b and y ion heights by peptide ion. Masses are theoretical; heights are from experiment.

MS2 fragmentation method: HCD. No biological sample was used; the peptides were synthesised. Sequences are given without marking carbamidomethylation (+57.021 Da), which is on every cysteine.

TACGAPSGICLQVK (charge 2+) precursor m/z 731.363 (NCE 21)
147.113	3	y(1)
173.092	2	b(2)
246.181	3	y(2)
333.123	6	b(3)
374.240	2	y(3)
390.144	5	b(4)
461.181	43	b(5)
487.324	2	y(4)
501.276	5	y(9)++
536.795	1	y(10)++
558.234	1	b(6)
565.305	1	y(11)++
645.321	45	y(12)++
647.354	7	y(5)
680.839	2	y(13)++
702.288	1	b(8)
760.439	1	y(6)
815.372	3	b(9)
817.460	3	y(7)
904.492	2	y(8)
975.402	1	b(10)
1001.545	100	y(9)
1072.582	4	y(10)
1088.486	1	b(11)
1129.603	13	y(11)
1216.545	2	b(12)
1289.634	2	y(12)
1315.613	2	b(13)

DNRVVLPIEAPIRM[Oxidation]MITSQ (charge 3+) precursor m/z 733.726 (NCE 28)
147.076	100	y(1)
234.108	49	y(2)
335.156	13	y(3)
397.730	29	b(7)++
454.272	5	b(8)++
485.247	3	b(4)
518.793	18	b(9)++
546.781	8	y(9)++
554.311	10	b(10)++
582.299	3	y(10)++
584.315	10	b(5)
697.399	36	b(6)
737.430	7	b(13)++
876.468	14	b(15)++
907.536	12	b(8)
933.010	27	b(16)++
983.534	44	b(17)++
1027.050	29	b(18)++
1036.579	13	b(9)
1092.554	24	y(9)
1107.616	8	b(10)
1163.591	5	y(10)
1292.634	5	y(11)

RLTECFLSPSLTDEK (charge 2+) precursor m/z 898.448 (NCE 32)
147.113	30	y(1)
276.155	68	y(2)
371.240	3	b(3)
391.182	34	y(3)
460.737	4	b(7)++
492.230	50	y(4)
500.283	15	b(4)
504.253	9	b(8)++
552.779	1	b(9)++
596.295	3	b(10)++
605.314	16	y(5)
660.313	9	b(5)
692.346	7	y(6)
703.361	4	b(12)++
760.874	1	b(13)++
789.399	60	y(7)
807.382	20	b(6)
825.396	2	b(14)++
876.431	43	y(8)
920.466	61	b(7)
1007.498	100	b(8)
1104.551	1	b(9)
1136.583	2	y(10)
1191.583	24	b(10)
1296.614	4	y(11)
1304.667	25	b(11)
1405.714	12	b(12)
1520.741	43	b(13)
1639.788	1	y(14)
1649.784	11	b(14)

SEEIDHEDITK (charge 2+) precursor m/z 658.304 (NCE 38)
147.113	81	y(1)
217.082	100	b(2)
248.160	35	y(2)
346.124	41	b(3)
371.690	18	y(6)++
476.271	19	y(4)
711.294	25	b(6)
742.373	27	y(6)
857.400	38	y(7)
955.364	31	b(8)
970.484	17	y(8)